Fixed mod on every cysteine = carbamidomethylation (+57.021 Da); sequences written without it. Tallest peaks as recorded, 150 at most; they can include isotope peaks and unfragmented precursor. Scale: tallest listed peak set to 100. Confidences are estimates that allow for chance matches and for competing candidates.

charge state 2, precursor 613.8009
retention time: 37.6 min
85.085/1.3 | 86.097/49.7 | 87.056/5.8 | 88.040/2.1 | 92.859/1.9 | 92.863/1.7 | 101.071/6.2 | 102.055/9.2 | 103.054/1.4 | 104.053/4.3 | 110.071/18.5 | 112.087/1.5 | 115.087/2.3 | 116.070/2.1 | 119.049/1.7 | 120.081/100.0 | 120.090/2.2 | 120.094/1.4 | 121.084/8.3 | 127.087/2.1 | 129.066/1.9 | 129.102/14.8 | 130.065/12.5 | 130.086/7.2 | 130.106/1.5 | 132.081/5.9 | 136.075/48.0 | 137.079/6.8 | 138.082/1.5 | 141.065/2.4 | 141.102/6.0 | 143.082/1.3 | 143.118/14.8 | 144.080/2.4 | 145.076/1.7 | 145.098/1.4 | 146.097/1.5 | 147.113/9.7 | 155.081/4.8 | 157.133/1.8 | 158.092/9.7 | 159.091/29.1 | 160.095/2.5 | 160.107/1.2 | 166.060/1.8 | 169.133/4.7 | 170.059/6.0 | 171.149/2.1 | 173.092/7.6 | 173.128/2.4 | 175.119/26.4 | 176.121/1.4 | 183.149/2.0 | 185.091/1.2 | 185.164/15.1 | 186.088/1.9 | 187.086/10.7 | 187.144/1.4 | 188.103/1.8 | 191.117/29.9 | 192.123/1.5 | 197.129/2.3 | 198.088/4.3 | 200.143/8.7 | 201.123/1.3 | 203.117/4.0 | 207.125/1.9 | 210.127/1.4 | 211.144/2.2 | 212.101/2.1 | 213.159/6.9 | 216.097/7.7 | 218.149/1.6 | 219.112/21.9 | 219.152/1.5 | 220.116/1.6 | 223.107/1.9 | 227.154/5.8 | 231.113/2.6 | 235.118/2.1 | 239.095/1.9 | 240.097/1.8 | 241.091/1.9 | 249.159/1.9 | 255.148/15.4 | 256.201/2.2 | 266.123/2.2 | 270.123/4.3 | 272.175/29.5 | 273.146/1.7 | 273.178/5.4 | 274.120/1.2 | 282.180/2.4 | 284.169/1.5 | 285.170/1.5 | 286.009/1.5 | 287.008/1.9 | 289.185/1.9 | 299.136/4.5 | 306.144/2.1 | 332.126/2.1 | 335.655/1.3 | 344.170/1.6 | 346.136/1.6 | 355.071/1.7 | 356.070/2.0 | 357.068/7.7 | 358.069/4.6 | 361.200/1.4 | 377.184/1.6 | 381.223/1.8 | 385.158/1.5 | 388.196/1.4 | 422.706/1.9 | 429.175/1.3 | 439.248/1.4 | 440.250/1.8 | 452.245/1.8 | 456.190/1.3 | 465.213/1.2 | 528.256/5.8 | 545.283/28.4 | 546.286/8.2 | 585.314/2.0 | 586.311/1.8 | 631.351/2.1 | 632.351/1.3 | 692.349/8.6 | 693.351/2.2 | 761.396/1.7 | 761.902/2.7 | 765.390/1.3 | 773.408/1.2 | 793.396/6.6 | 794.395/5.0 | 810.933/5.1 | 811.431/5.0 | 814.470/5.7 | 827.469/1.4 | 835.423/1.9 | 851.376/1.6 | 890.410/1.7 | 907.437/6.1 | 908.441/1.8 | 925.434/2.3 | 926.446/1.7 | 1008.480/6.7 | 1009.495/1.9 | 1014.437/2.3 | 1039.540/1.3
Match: FATNTFPSWR (confidence 99%)
Calculated monoisotopic mass: 1225.5880 Da
Mass error: -0.6 ppm
Explained intensity: 37%
Backbone bonds with an ion: 7 of 9
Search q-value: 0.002
Stretches of unproven order: F1-A2, P7-S8
Ions assigned:
| m/z | ion |
|---|---|
| 87.06 | immonium N |
| 112.09 | immonium R-NH3 |
| 120.08 | immonium F |
| 121.08 | immonium F 13C |
| 158.09 | y1-NH3 |
| 159.09 | immonium W |
| 160.10 | immonium W 13C |
| 175.12 | y1 |
| 176.12 | y1 13C |
| 191.12 | a2 |
| 192.12 | a2 13C |
| 219.11 | b2 |
| 220.12 | b2 13C |
| 344.17 | y2-NH3 |
| 361.20 | y2 |
| 388.20 | y6-H2O 2+ |
| 528.26 | y4-NH3 |
| 545.28 | y4 |
| 546.29 | y4 13C |
| 692.35 | y5 |
| 693.35 | y5 13C |
| 793.40 | y6 |
| 794.40 | y6 13C |
| 890.41 | y7-NH3 |
| 907.44 | y7 |
| 908.44 | y7 13C |
| 1008.48 | y8 |

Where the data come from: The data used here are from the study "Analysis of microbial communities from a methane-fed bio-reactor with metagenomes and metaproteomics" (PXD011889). Sample conditions: organism: bioreactor microbial community (Methylocystis, Pseudoxanthomonas, Meiothermus); treatment: methane with selenate as electron acceptor. The digest was prepared with trypsin. Recorded with HCD fragmentation (instrument: Q Exactive Plus).